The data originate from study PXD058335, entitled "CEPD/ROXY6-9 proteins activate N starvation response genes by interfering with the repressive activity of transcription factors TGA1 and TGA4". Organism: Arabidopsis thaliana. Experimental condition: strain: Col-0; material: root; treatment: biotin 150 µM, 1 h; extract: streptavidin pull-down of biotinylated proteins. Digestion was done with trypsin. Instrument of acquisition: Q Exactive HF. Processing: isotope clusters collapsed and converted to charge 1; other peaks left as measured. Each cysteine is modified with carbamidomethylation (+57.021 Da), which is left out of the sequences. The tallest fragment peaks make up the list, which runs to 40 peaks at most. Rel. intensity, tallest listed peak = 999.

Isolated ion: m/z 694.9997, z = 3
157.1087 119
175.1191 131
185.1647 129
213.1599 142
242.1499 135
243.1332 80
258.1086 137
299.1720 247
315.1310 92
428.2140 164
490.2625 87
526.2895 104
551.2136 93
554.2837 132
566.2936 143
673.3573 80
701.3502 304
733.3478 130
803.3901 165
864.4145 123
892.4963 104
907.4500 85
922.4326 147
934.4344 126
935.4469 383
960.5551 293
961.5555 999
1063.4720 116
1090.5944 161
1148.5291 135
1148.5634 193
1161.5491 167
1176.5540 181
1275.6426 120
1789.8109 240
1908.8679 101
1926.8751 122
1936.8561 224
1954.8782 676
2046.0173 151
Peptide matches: unassigned